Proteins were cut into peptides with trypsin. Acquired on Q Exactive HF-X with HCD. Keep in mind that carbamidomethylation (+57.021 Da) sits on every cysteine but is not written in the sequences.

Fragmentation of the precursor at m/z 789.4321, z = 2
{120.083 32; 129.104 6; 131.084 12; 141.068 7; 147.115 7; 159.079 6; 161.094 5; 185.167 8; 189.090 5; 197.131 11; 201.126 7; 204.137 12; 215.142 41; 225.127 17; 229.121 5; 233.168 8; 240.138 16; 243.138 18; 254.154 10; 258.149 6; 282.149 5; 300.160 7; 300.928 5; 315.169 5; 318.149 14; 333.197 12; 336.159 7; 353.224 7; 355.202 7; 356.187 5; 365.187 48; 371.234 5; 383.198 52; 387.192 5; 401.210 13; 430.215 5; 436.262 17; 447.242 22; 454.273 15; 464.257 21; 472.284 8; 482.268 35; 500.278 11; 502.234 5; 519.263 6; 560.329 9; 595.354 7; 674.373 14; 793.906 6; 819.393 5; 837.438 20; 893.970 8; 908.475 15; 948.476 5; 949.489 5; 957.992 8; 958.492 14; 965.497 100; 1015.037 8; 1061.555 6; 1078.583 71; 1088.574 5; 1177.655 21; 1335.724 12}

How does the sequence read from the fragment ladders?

Precursor m/z 789.4321, charge 2+, neutral mass 1576.850 Da.

y series, reading in from the C-terminus, initial value water plus a proton (19.018):
y1 147.115: +128.097 = K
y2 333.197: +186.082 = W
y3 447.242: +114.045 = N
y4 560.329: +113.087 = L/I
y5 674.373: +114.044 = N
y6 837.438: +163.065 = Y
y7 908.475: +71.037 = A
y8 965.497: +57.022 = G
y9 1078.583: +113.086 = L/I
y10 1177.655: +99.072 = V
y12 1335.724: +158.069 = a gap, perhaps A + S, or G + T
Gap from the last y ion to MH+: 242.13 = a gap, perhaps E + L/I, or K + N

From a start of one proton (1.007), the b ions read from the N-terminal end:
b2 243.138: +242.131 = a gap, perhaps E + L/I, or K + N
b3 300.160: +57.022 = G
b4 401.210: +101.050 = T
b5 500.278: +99.068 = V

These singly charged ions give only part of the sequence: <gap 242.131>GTVLGAYNLNWK. L stands for leucine or isoleucine, which have the same mass.

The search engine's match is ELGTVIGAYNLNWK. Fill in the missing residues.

- EL: calculated 242.127, observed 242.131
Calculated mass 1576.825 Da; observed 1576.850 Da.

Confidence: 0.99
Peak identities:
ion	m/z
y1-H2O	129.104
internal-GT-CO	131.084
internal-GT-H2O	141.068
y1	147.115
internal-GT	159.079
internal-TV	201.126
a2	215.142
b2-H2O	225.127
internal-GTV-H2O	240.138
b2	243.138
internal-GTV	258.149
b3-H2O	282.149
b3	300.160
y2	333.197
internal-LGTV	371.234
b4-H2O	383.198
b4	401.210
y3-NH3	430.215
y3	447.242
a5	472.284
b5-H2O	482.268
b5	500.278
y4	560.329
b6-H2O	595.354
y5	674.373
y6	837.438
y7	908.475
y8-NH3	948.476
y8	965.497
y9-NH3	1061.555
y9	1078.583
y10	1177.655
y12	1335.724